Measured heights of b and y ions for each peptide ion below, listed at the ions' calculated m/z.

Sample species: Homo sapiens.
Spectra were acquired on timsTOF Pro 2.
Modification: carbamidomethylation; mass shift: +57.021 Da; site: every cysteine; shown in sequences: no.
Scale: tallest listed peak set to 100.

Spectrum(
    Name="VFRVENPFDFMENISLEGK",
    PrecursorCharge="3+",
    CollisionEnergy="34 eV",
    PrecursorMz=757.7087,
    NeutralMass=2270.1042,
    MZ=[333.177, 373.203, 403.245, 421.730, 445.235, 446.261, 502.314, 510.755, 533.293, 552.777, 626.311, 631.356, 646.377, 745.399, 756.353, 760.420, 842.452, 889.463, 989.520, 1020.503, 1104.547, 1167.571, 1251.616, 1282.598, 1429.667],
    i=[53, 97, 88, 77, 100, 50, 60, 31, 85, 70, 51, 50, 75, 49, 22, 38, 9, 72, 87, 42, 60, 85, 33, 20, 20],
    ann=["y3", "b6²⁺", "b3", "b7²⁺", "y8²⁺", "y4", "b4", "y9²⁺", "y5", "b9²⁺", "b10²⁺", "b5", "y6", "b6", "b12²⁺", "y7", "b7", "y8", "b8", "y9", "b9", "y10", "b10", "y11", "y12"]
)

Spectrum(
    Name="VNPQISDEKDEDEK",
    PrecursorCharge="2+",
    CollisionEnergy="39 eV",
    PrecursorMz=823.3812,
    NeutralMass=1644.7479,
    MZ=[276.155, 439.230, 520.225, 552.314, 635.252, 763.347, 892.389, 1007.416, 1094.448, 1207.532, 1335.591, 1432.644],
    i=[60, 100, 59, 78, 47, 82, 69, 26, 39, 38, 11, 26],
    ann=["y2", "b4", "y4", "b5", "y5", "y6", "y7", "y8", "y9", "y10", "y11", "y12"]
)

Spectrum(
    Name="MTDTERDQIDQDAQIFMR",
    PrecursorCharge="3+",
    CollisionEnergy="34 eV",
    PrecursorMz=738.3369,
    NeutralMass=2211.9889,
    MZ=[306.159, 453.228, 489.203, 504.750, 545.745, 562.264, 566.312, 578.213, 603.259, 667.288, 694.370, 724.802, 734.314, 760.320, 765.408, 824.349, 849.341, 880.435, 882.920, 933.444, 977.399, 990.958, 1008.493, 1019.946, 1041.481, 1090.483, 1123.520, 1205.510, 1448.596],
    i=[29, 44, 33, 35, 40, 54, 38, 15, 36, 35, 28, 44, 27, 48, 42, 67, 10, 27, 60, 18, 42, 100, 43, 14, 22, 48, 29, 34, 11],
    ann=["y2", "y3", "b8²⁺", "y8²⁺", "b9²⁺", "y9²⁺", "y4", "b5", "b10²⁺", "b11²⁺", "y5", "b12²⁺", "b6", "b13²⁺", "y6", "b14²⁺", "b7", "y7", "y14²⁺", "y15²⁺", "b8", "y16²⁺", "y8", "b17²⁺", "y17²⁺", "b9", "y9", "b10", "b12"]
)

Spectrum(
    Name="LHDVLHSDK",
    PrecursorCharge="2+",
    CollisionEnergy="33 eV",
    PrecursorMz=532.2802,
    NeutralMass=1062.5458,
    MZ=[251.150, 349.172, 366.177, 465.246, 486.231, 599.315, 813.410, 950.469],
    i=[42, 42, 68, 12, 83, 21, 100, 69],
    ann=["b2", "y3", "b3", "b4", "y4", "y5", "y7", "y8"]
)

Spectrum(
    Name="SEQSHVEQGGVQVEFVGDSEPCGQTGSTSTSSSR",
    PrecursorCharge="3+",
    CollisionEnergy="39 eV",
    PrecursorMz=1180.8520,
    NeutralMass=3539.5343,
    MZ=[349.183, 436.215, 537.263, 683.323, 797.342, 869.396, 870.913, 970.444, 1064.974, 1138.512, 1155.524, 1315.554, 1412.607, 1502.647],
    i=[62, 57, 100, 72, 68, 33, 73, 66, 67, 30, 22, 55, 69, 86],
    ann=["y3", "y4", "y5", "b13²⁺", "b7", "y9", "b16²⁺", "y10", "b20²⁺", "b11", "y12", "y13", "y14", "b29²⁺"]
)

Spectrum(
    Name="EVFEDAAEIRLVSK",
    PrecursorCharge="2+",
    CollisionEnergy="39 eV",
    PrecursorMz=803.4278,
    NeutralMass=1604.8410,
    MZ=[376.187, 602.398, 620.256, 715.482, 986.599, 1101.626],
    i=[56, 63, 47, 87, 70, 100],
    ann=["b3", "y5", "b5", "y6", "y9", "y10"]
)

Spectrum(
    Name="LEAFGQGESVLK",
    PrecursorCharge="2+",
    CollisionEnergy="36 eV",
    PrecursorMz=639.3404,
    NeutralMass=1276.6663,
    MZ=[243.134, 260.197, 314.171, 446.297, 461.239, 518.261, 575.340, 632.361, 646.320, 760.420, 817.441, 832.384, 964.510, 1018.484, 1035.547, 1164.589],
    i=[51, 41, 100, 45, 45, 43, 43, 33, 31, 32, 83, 25, 55, 13, 55, 63],
    ann=["b2", "y2", "b3", "y4", "b4", "b5", "y5", "y6", "b6", "y7", "y8", "b8", "y9", "b10", "y10", "y11"]
)

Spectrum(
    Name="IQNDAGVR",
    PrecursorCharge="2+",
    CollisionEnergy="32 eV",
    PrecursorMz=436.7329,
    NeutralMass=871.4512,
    MZ=[331.209, 402.246, 517.273, 542.257, 631.316, 698.347, 759.374],
    i=[53, 45, 37, 26, 100, 24, 53],
    ann=["y3", "y4", "y5", "b5", "y6", "b7", "y7"]
)